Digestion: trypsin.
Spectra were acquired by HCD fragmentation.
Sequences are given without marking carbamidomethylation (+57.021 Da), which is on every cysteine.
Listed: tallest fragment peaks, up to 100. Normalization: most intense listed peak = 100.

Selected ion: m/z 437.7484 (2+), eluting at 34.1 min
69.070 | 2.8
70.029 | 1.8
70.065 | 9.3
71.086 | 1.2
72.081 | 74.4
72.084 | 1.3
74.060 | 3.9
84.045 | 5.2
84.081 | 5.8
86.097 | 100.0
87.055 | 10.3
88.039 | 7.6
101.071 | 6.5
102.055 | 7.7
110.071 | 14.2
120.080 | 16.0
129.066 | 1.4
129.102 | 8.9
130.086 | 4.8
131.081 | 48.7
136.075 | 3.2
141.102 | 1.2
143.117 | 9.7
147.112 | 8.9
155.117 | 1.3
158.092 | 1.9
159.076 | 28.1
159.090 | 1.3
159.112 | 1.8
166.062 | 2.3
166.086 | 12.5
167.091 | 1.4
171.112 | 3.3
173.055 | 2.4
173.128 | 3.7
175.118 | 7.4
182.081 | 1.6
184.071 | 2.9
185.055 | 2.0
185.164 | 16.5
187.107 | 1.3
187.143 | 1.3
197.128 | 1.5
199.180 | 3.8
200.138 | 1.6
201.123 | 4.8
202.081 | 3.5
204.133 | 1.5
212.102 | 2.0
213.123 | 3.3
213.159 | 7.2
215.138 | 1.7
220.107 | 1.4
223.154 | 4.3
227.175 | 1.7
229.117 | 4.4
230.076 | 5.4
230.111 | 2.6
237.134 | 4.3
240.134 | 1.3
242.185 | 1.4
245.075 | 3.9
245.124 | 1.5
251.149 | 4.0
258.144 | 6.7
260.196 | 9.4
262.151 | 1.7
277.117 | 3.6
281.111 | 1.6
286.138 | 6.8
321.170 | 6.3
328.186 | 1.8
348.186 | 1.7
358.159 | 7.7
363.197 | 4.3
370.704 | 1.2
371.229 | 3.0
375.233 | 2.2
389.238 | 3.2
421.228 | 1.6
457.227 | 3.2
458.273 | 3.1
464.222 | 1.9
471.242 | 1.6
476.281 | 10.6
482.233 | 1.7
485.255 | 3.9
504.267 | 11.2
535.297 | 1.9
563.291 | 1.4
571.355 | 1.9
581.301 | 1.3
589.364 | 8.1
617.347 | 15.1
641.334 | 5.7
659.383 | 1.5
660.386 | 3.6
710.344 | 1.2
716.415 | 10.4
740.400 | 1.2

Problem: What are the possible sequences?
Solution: SAVLDELK
Posterior probability: 99%
Other contenders: none in contention

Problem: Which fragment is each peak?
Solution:
mz,ion
147.112,y(1)
260.196,y(2)
389.238,y(3)
504.267,y(4)
617.347,y(5)
716.415,y(6)
159.076,b(2)
258.144,b(3)
371.229,b(4)
129.102,y(1)-H2O
130.086,y(1)-NH3
242.185,y(2)-H2O
240.134,b(3)-H2O
131.081,a(2)
143.117,internal AV-CO
171.112,internal AV
185.164,internal VL-CO
201.123,internal LD-CO
213.159,internal VL
229.117,internal LD
245.075,internal DE
328.186,internal VLD
358.159,internal LDE
457.227,internal VLDE
471.242,internal LDEL
72.081,V immonium
84.045,E-H2O immonium
84.081,K-NH3 immonium
86.097,L/I immonium
88.039,D immonium
102.055,E immonium

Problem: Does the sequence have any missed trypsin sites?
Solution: It has none.